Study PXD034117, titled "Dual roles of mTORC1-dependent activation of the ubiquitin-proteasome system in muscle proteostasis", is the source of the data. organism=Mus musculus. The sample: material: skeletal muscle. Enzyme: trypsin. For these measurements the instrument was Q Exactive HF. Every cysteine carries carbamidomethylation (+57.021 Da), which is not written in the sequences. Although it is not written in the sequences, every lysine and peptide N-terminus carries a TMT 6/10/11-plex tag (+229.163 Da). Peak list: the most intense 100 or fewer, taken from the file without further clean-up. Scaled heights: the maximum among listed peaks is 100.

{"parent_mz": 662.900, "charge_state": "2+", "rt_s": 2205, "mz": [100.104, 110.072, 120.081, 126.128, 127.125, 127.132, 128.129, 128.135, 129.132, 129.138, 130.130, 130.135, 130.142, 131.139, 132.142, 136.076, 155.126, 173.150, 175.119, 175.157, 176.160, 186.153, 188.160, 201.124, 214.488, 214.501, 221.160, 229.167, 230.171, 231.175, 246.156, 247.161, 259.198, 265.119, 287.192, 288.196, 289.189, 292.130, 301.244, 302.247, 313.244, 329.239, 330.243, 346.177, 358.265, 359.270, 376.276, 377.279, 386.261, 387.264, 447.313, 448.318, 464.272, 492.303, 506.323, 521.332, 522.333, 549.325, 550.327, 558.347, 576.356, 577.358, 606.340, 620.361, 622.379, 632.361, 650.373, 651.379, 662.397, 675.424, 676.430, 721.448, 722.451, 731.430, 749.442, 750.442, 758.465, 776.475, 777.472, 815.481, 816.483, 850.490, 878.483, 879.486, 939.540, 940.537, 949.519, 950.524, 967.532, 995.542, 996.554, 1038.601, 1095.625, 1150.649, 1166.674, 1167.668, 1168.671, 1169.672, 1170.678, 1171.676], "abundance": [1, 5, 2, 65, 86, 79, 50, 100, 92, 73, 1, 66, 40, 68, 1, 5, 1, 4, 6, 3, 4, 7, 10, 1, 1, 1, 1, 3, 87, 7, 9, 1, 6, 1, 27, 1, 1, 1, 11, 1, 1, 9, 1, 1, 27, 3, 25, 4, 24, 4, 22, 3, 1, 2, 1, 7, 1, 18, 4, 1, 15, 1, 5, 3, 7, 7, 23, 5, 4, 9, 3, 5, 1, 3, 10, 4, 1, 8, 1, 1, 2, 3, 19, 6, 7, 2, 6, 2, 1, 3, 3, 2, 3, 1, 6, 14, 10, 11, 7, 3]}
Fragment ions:
ion	m/z
y1+	376.276
y2+	447.313
y3+	576.356
y4+	675.424
y5+	776.475
y6+	939.540
y7+	1038.601
b1+	287.192
b2+	386.261
b3+	549.325
b4+	650.373
b5+	749.442
b6+	878.483
b7+	949.519
y3-H2O+	558.347
y5-H2O+	758.465
b4-H2O+	632.361
b5-H2O+	731.430
a1+	259.198
a2+	358.265
a3+	521.332
a4+	622.379
a5+	721.448
a6+	850.490
internal TV	201.124
internal YT	265.119
Imm-Y	136.076
intact tag	230.171
reporter	126.128
reporter	127.125
reporter	127.132
reporter	128.129
reporter	128.135
reporter	129.132
reporter	129.138
reporter	130.130
reporter	130.135
reporter	130.142
reporter	131.139
reporter 13C	132.142
intact tag 13C	231.175
b1+ 13C	288.196
a2+ 13C	359.270
y1+ 13C	377.279
b2+ 13C	387.264
y2+ 13C	448.318
a3+ 13C	522.333
b3+ 13C	550.327
y3+ 13C	577.358
b4+ 13C	651.379
y4+ 13C	676.430
a5+ 13C	722.451
b5+ 13C	750.442
y5+ 13C	777.472
b6+ 13C	879.486
y6+ 13C	940.537
b7+ 13C	950.524
Candidate sequences:
* GVYTVEAK	secure, 99%
Modified residues: only the fixed ones | Explained intensity: 87% | Bond coverage: 7 of 7 | Protein: Titin (Ttn, A2ASS6) | Protein positions: 29816-29823 | Species: Mus musculus | Measured neutral mass: 1323.785 Da